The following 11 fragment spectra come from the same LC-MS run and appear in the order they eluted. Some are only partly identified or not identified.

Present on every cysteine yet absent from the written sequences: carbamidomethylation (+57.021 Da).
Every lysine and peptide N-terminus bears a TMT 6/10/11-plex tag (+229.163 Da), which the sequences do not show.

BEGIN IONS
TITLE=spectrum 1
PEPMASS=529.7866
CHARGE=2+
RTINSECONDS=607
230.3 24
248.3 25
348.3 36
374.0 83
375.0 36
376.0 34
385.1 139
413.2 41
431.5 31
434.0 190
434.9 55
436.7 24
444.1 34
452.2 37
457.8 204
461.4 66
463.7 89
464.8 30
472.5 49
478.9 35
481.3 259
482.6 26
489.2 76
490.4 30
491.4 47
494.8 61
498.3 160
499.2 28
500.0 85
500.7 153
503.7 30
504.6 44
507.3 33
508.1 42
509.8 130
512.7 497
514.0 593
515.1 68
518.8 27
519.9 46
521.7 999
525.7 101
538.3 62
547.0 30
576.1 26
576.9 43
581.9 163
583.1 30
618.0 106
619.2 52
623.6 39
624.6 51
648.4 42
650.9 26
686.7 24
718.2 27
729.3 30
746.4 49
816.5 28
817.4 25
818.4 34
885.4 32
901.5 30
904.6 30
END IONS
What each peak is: no assignments
Rank 1: unidentified

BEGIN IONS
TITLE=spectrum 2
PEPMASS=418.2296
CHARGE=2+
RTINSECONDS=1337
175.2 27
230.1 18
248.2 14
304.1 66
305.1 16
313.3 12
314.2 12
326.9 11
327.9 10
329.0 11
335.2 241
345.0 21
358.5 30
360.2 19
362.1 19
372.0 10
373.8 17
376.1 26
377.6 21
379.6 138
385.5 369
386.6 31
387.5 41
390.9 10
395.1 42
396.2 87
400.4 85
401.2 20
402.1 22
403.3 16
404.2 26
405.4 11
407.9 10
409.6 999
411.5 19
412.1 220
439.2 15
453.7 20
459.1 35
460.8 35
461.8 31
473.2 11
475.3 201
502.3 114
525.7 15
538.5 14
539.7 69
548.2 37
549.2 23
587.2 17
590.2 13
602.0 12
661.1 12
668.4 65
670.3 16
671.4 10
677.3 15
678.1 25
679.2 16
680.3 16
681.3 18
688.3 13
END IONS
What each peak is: no assignments
Rank 1: none found

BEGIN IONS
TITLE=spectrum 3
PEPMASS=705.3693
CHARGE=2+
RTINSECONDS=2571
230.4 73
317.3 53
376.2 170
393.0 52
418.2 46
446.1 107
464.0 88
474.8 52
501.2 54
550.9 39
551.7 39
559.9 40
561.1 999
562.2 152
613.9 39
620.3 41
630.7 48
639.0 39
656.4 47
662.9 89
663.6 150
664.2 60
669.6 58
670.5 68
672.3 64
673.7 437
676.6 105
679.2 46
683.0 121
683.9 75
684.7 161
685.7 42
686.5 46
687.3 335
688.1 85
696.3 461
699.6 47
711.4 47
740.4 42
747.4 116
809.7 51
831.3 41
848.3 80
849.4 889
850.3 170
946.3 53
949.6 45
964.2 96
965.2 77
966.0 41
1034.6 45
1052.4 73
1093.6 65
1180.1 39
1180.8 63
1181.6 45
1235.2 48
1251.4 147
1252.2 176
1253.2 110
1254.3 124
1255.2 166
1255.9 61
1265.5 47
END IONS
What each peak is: no assignments
Rank 1: none found

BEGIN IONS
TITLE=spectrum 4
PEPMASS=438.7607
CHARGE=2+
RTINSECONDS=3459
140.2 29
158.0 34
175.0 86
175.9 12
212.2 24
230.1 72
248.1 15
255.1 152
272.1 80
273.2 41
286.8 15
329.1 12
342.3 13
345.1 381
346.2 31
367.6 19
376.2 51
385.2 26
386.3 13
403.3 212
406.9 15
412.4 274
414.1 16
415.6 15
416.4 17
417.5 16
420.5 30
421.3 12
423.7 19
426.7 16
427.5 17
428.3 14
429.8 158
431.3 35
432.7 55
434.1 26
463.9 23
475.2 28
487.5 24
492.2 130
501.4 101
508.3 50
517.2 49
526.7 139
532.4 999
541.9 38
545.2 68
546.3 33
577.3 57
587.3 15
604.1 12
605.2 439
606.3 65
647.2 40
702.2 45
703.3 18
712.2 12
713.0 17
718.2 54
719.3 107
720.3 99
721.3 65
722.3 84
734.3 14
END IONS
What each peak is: no assignments
Rank 1: unknown

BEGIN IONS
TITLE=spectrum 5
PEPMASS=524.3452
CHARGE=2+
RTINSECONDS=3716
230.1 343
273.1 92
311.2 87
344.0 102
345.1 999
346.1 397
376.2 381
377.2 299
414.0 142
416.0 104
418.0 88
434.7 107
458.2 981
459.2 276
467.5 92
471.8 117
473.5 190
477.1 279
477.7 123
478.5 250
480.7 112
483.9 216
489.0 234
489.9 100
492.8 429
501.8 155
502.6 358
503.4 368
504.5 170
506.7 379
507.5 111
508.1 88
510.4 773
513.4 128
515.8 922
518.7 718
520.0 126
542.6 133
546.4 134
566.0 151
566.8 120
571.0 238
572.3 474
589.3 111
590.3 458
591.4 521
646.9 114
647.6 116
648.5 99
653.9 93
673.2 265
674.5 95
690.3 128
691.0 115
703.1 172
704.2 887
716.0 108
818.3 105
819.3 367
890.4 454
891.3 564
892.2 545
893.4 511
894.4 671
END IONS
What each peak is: no assignments
Rank 1: unidentified

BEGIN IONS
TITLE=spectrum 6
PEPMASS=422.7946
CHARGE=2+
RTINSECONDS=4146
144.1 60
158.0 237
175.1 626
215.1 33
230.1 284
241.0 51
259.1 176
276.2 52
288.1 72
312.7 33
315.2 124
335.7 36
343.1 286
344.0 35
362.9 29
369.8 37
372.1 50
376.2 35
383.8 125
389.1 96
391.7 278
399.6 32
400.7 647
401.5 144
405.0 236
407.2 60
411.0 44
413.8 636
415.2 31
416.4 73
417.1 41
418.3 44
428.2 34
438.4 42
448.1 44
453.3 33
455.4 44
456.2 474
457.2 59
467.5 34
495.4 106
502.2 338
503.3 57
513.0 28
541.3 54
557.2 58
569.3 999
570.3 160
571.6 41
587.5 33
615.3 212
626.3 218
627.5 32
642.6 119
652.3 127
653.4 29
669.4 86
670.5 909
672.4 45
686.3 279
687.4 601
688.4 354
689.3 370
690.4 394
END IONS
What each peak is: no assignments
Rank 1: not identified

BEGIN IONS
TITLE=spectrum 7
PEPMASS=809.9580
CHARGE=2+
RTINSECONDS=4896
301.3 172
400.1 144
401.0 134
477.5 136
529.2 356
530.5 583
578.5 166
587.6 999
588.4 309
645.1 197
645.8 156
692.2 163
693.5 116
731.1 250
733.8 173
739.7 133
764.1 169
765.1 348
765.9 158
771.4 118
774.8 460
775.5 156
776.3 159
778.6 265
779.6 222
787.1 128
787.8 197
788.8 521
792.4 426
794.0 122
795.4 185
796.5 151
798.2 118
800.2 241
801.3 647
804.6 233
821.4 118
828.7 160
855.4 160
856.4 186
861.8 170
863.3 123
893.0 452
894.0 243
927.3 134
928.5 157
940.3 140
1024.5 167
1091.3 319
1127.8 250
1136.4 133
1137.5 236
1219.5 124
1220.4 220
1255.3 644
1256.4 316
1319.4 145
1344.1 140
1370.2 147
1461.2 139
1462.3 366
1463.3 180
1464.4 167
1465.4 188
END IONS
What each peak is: {"477.5": "y2 +TK", "578.5": "y3 +T", "927.3": "y6 +YSV", "1219.5": "y8 +EY", "301.3": "b1 +A", "400.1": "b2 +V", "529.2": "b3 +E", "692.2": "b4 +Y", "855.4": "b5 +Y", "801.3": "prec-H2O^2+"}
Rank 1: AVEYYSVTTK
Chance of being right: 0.65

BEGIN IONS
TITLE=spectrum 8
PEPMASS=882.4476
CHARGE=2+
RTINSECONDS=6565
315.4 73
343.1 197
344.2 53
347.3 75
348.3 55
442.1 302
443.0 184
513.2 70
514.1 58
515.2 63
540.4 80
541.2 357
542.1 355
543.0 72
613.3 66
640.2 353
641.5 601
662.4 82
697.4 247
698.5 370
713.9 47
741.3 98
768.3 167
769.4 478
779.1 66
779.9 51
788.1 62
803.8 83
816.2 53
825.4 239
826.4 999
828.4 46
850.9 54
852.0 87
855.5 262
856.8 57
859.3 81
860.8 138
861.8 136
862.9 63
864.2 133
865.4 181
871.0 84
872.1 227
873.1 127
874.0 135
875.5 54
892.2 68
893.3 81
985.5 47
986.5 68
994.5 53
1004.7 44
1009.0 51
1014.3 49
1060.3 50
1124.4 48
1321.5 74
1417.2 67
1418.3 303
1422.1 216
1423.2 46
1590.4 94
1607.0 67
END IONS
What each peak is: {"347.3": "y3 +GDR", "779.1": "y7", "892.2": "y8 +I", "343.1": "b1 +I", "515.2": "b3 +TA", "872.1": "b6 +LED", "985.5": "b7 +I", "873.1": "b6 isotope"}
Rank 1: ITALEDISTEDGDR
Chance of being right: 0.25

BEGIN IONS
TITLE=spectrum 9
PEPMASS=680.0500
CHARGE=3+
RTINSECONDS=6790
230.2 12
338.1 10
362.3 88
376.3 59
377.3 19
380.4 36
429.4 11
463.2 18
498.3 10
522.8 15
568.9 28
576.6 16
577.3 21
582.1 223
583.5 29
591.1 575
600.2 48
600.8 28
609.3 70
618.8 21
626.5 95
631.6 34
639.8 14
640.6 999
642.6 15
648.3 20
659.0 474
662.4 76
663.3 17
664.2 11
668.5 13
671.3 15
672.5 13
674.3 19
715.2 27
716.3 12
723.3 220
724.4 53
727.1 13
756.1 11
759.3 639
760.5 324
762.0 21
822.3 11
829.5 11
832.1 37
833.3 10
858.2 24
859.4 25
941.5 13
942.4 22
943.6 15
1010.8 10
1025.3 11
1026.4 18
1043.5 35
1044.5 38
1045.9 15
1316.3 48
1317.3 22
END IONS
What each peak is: no assignments
Rank 1: none found

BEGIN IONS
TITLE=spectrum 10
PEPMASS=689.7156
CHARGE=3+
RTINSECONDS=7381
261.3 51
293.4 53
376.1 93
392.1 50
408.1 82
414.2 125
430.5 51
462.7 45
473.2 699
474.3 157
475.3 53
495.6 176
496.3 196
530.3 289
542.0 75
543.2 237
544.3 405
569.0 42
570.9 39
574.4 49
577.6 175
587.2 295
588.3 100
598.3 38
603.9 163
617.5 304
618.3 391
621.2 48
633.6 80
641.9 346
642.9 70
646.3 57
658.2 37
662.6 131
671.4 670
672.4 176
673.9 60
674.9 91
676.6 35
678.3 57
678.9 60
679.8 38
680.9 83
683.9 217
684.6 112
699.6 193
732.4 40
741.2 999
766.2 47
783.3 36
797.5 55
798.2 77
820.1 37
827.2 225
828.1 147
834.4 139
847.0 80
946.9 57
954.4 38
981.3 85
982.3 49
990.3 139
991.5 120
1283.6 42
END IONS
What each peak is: {"376.1": "y1 +K", "473.2": "y2 +P", "587.2": "y3 +N", "783.3": "y11^2+", "827.2": "y12^2+ +S", "990.3": "b7", "495.6": "b7^2+", "577.6": "b8^2+ +Y", "641.9": "b9^2+ +E", "741.2": "b11^2+ +VV", "530.3": "y7-H2O^2+", "683.9": "prec-H2O^3+", "588.3": "y3 isotope"}
Rank 1: GQSQFNVYEVVNPK
Chance of being right: 0.60

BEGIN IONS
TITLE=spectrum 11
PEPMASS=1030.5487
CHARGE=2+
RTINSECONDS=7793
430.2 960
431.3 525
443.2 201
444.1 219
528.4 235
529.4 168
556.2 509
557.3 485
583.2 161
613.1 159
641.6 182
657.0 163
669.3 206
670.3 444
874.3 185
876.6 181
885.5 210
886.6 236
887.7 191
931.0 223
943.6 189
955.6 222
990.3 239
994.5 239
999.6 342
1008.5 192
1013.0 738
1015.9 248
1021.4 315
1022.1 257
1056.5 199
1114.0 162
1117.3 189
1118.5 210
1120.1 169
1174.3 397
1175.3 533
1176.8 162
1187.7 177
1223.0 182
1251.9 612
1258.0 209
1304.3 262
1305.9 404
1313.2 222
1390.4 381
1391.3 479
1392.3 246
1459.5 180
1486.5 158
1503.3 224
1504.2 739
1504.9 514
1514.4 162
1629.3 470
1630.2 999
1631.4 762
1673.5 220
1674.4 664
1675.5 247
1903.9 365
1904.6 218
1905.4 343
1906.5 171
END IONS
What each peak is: no assignments
Rank 1: no peptide assigned

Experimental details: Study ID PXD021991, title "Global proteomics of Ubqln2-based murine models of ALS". The study's record names Homo sapiens and Mus musculus. For digestion, trypsin was used. Fragmented using CID. Fragment tolerance: 0.5 m/z.